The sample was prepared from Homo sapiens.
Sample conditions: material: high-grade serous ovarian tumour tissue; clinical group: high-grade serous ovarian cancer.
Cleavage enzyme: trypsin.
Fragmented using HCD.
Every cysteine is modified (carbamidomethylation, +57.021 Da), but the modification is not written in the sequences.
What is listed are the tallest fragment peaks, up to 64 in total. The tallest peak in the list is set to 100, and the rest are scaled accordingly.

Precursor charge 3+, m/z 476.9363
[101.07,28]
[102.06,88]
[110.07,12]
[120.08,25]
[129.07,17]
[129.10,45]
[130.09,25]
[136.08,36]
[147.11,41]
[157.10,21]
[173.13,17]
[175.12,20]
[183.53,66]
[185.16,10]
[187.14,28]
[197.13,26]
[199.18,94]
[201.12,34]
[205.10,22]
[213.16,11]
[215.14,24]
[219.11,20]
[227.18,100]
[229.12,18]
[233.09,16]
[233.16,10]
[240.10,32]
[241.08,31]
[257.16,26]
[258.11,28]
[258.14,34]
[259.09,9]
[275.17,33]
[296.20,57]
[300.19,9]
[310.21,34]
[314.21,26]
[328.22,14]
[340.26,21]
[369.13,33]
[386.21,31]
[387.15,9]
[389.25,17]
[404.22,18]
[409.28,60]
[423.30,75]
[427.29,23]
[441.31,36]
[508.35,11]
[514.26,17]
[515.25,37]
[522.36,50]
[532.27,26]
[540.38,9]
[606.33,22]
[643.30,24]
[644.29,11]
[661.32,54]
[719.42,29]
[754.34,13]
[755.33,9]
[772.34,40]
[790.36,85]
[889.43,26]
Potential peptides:
1. IIITVVEEQEQK, high, 99%
Formula: C63H109N15O22
Monoisotopic mass: 1427.7872 Da
Error: -0.1 ppm
Share of listed intensity explained: 74%
Cleavages seen: 10 of 11
Order not shown by the fragments: none
Peak assignments:
- 101.07: Imm-Q
- 102.06: Imm-E
- 129.10: y_1-H2O
- 130.09: y_1-NH3
- 147.11: y_1
- 173.13: internal TV-CO
- 187.14: internal IT-CO
- 197.13: internal IT-H2O
- 199.18: a_2
- 201.12: internal TV
- 215.14: internal IT
- 227.18: b_2
- 229.12: internal VE
- 240.10: internal EQ-H2O
- 241.08: internal EE-H2O
- 257.16: y_2-H2O
- 258.11: internal EQ
- 258.14: y_2-NH3
- 259.09: internal EE
- 275.17: y_2
- 296.20: internal ITV-H2O
- 300.19: internal TVV
- 310.21: internal IIT-H2O
- 314.21: internal ITV
- 328.22: internal IIT
- 340.26: b_3
- 387.15: internal EEQ
- 404.22: y_3
- 423.30: b_4-H2O
- 427.29: internal IITV
- 441.31: b_4
- 514.26: y_4-H2O
- 515.25: y_4-NH3
- 522.36: b_5-H2O
- 532.27: y_4
- 540.38: b_5
- 643.30: y_5-H2O
- 644.29: y_5-NH3
- 661.32: y_5
- 772.34: y_6-H2O
- 790.36: y_6
- 889.43: y_7